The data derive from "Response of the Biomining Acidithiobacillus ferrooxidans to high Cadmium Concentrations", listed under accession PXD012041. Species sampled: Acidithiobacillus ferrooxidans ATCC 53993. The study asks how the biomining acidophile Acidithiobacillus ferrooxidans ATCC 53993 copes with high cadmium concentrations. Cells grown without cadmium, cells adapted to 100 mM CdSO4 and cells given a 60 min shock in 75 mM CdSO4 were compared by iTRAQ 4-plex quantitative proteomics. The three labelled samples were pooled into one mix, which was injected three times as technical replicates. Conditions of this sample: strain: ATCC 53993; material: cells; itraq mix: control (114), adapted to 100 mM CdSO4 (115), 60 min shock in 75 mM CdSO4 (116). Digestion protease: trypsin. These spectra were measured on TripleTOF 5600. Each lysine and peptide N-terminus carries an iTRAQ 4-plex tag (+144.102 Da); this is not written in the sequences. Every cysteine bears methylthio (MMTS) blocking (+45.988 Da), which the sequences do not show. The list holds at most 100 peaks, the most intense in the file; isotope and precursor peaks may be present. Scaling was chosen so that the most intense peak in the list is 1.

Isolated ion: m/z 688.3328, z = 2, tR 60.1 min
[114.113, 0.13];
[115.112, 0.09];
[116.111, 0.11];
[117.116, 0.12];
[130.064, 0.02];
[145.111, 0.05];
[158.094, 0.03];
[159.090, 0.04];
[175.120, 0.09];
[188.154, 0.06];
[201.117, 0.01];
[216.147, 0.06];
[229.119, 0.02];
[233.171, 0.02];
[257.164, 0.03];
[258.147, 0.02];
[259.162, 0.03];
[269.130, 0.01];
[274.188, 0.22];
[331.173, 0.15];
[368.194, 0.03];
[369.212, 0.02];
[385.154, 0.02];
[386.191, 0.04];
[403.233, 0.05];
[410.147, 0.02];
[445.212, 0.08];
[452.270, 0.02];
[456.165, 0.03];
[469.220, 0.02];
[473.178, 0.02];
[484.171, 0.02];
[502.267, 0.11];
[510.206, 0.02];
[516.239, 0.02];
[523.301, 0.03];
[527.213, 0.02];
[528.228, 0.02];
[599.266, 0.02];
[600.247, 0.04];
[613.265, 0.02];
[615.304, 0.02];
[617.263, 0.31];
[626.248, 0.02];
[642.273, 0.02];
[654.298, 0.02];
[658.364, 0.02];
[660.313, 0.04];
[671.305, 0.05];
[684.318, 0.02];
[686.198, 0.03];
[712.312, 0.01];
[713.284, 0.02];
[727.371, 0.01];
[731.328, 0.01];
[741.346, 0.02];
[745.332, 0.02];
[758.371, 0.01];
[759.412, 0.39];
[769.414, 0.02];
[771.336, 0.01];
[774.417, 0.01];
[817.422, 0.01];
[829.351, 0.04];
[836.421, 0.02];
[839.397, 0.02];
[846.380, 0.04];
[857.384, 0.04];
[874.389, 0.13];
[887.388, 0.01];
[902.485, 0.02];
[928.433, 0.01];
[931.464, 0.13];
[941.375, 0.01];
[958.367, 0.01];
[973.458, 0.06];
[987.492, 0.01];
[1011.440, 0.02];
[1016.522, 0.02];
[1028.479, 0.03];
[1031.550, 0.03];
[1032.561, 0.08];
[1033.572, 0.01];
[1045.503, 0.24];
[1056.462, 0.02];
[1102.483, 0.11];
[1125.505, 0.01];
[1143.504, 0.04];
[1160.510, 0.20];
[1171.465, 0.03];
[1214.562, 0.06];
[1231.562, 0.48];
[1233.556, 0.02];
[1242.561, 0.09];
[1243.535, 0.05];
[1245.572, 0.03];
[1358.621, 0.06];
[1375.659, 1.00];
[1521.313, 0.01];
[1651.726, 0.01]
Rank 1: ADNGDAWVEVR [very high, 99%]
Bonds covered: 8 of 10
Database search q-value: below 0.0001
Residues the ladder does not order: G4-D5, A6-W7
Annotation:
tag reporter	114.11
tag reporter	115.11
tag reporter	116.11
tag reporter	117.12
intact tag	145.11
y1-NH3	158.09
Imm-W	159.09
y1	175.12
a1	188.15
b1	216.15
int(VE)	229.12
y2-NH3	257.16
y2	274.19
b2	331.17
y3	403.23
b3	445.21
b5-H2O	599.27
b5-NH3	600.25
b5	617.26
y6	759.41
b7	874.39
y8	931.46
b8	973.46
y9-NH3	1028.48
y9	1045.50
b9	1102.48
y10-NH3	1143.50